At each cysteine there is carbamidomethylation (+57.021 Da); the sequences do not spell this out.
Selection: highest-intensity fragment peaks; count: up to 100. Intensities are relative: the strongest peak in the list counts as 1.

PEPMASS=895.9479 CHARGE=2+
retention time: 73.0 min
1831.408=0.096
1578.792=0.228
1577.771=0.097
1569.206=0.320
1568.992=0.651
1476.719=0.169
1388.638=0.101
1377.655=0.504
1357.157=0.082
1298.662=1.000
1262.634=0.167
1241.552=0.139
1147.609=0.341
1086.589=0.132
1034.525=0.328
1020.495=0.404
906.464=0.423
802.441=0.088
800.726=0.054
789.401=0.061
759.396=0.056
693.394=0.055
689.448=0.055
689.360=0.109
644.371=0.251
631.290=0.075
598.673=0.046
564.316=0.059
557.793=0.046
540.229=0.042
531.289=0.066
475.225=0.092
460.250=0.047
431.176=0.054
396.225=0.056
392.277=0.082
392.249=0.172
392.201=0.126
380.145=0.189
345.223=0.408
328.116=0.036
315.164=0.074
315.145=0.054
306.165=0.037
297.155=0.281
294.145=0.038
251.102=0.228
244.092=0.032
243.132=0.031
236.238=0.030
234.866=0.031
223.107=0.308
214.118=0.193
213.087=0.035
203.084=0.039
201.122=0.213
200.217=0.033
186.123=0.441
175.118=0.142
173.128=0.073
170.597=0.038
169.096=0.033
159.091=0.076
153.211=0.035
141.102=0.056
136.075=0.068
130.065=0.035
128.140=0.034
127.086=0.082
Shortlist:
- NVTVDDLQFDLADGLR [0.99]
Backbone bonds with an ion: 13 of 15
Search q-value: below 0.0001
Precursor neutral mass: 1789.881 Da
Ions assigned: 1377.655 [y12]; 186.123 [a2]; 906.464 [y8]; 345.223 [y3]; 1147.609 [y10]; 1034.525 [y9]; 297.155 [b3-H2O]; 644.371 [y6]; 214.118 [b2]; 1476.719 [y13]; 1262.634 [y11]; 175.118 [y1]; 1577.771 [y14]; 315.164 [b3]; 531.289 [y5]; 789.401 [y14++]; 759.396 [y7]; 396.225 [b4-H2O]; 431.176 [int(TVDD)]; 460.250 [y4]; 244.092 [int(ADG)]

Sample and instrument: organism=Schistosoma mansoni. Reanalysis of shotgun proteomics data from dissected esophageal fragments of adult Schistosoma mansoni worms, aimed at characterising esophageal gland proteins (such as MEG proteins) as potential vaccine antigens. The original design compared esophageal fragments with the posterior male body as a reference proteome. Dissected worm fragments were sonicated, denatured with RapiGest, reduced, alkylated and trypsin-digested; 700 ng of peptides per run were separated over a 90 min gradient on a Q Exactive HF in positive mode with Top16 DDA. Proteolysis: trypsin. Spectra were acquired on Q Exactive HF.